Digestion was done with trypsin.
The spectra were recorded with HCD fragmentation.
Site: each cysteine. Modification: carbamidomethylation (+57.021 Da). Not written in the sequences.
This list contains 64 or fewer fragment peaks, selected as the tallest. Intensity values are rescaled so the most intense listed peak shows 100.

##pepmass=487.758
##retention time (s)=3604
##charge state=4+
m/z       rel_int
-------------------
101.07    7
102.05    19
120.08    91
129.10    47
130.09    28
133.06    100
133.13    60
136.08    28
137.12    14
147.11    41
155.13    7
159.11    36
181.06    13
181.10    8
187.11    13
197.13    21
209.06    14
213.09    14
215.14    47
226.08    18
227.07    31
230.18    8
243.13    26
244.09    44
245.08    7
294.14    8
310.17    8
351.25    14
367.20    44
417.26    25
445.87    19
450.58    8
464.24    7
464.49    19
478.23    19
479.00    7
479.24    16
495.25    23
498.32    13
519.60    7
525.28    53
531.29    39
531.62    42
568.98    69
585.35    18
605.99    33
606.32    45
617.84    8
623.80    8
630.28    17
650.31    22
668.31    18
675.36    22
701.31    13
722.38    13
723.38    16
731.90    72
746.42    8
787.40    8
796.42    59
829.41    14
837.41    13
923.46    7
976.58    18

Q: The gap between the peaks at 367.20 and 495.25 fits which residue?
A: The spacing comes out at 128.05. That corresponds to glutamine (Q), residue mass 128.06.

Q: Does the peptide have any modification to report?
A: No reportable modification.

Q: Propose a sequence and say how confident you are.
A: DQLELDRLKDNLQGYK
Posterior probability: 99%

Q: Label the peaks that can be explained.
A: {"731.90": "y12++", "568.98": "y14+++", "796.42": "y13++", "129.10": "y1-H2O", "367.20": "y3", "244.09": "b2", "531.62": "y13+++ 13C", "147.11": "y1", "531.29": "y13+++", "227.07": "b2-NH3", "130.09": "y1-NH3", "136.08": "Y immonium", "495.25": "y4", "675.36": "y11++", "478.23": "y4-NH3", "102.05": "E immonium", "226.08": "b2-H2O", "723.38": "y12-NH3++", "837.41": "y7", "722.38": "y6", "310.17": "y2", "450.58": "y11+++", "617.84": "y10++", "101.07": "Q immonium"}

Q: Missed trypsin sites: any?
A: n = 2; after R7 and K9.

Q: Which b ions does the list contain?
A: b2.